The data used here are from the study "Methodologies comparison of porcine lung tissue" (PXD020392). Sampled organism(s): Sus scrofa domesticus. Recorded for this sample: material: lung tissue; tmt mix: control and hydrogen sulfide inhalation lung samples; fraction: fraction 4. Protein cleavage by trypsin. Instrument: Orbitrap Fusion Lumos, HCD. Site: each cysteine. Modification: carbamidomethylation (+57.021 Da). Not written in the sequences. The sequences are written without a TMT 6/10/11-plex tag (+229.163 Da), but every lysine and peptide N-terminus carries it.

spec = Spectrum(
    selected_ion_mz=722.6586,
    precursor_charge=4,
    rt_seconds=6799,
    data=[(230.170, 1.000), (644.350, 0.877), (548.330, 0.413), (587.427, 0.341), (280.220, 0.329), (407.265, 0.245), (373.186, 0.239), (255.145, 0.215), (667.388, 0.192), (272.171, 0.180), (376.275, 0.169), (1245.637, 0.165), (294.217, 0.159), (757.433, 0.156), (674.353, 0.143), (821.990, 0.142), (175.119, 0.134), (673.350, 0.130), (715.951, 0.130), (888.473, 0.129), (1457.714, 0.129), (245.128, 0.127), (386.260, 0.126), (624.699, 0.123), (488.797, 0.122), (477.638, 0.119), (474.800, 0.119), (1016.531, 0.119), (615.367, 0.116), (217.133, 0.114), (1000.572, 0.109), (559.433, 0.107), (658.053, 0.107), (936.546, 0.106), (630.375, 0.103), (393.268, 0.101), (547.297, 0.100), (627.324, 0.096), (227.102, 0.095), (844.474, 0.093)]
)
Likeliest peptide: KPEYPKPDTQQMIPFQPR - near certain, 99%
PTMs: only the fixed ones
Molecular formula: C124[13C]12H214N29[15N]3O34S
Matched intensity: 81%
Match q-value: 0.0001
Annotation:
- y1, 175.119
- y2, 272.171
- y4, 547.297
- y5, 644.350
- y6, 757.433
- y7, 888.473
- y8, 1016.531
- y10, 1245.637
- y12, 1457.714
- b1, 587.427
- b1(2+), 294.217
- b3(2+), 407.265
- b4(2+), 488.797
- b6(2+), 715.951
- b6(3+), 477.638
- b8(2+), 821.990
- b8(3+), 548.330
- b10(2+), 936.546
- b10(3+), 624.699
- b11(2+), 1000.572
- b11(3+), 667.388
- y2-NH3, 255.145
- y5-NH3, 627.324
- a1, 559.433
- PF-CO internal, 217.133
- PE internal, 227.102
- PF internal, 245.128
- QMI internal, 373.186
- PEYPK internal, 844.474
- intact tag, 230.170